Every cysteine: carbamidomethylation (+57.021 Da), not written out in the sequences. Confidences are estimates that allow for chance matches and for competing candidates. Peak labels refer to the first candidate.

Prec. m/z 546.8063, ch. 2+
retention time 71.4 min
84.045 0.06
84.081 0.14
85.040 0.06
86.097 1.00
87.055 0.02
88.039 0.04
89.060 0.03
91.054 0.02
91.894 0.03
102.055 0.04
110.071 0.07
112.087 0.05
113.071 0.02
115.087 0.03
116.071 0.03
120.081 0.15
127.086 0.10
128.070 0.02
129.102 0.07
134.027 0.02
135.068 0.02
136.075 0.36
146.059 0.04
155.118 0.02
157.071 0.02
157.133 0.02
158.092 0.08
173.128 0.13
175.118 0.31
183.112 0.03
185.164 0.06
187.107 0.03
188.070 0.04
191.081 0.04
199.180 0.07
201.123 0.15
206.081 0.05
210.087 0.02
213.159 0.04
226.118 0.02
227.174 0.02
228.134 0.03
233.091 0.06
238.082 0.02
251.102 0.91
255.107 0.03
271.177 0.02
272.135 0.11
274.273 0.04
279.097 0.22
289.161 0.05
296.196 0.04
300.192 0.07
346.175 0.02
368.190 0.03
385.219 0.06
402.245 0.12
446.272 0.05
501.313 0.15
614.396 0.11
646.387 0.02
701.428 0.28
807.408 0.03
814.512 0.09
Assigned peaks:
Imm-L/I: 86.10
Imm-N: 87.06
a1: 88.04
Imm-R-NH3: 112.09
Imm-Y: 136.08
y1-NH3: 158.09
int LS-CO: 173.13
y1: 175.12
int LS-H2O: 183.11
int LV-CO: 185.16
int LS: 201.12
int LV: 213.16
int LN: 228.13
a2: 251.10
y2-NH3: 272.14
b2: 279.10
y2: 289.16
int SLV: 300.19
y3-NH3: 385.22
y3: 402.25
y4: 501.31
y5: 614.40
y6: 701.43
y7: 814.51
Best match: DYLSLVLNR
Assignment confidence: secure
Precursor error: +0.5 ppm
Share of listed intensity explained: 74%
Cleavages seen: 7 of 8
Species: Vicugna pacos
Observed mass: 1091.598 Da
Peptide ends: one end was not made by the enzyme
Order not shown by the fragments: D1-Y2

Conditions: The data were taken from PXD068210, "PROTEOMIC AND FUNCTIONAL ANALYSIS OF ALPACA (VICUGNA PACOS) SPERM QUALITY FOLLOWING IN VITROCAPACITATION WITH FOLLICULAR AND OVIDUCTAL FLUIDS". Sample species: Vicugna pacos. Sample details: material: follicular fluid; time: preovulatory (7-9 mm follicles). Protease: trypsin. MS/MS on Q Exactive, fragmentation by HCD.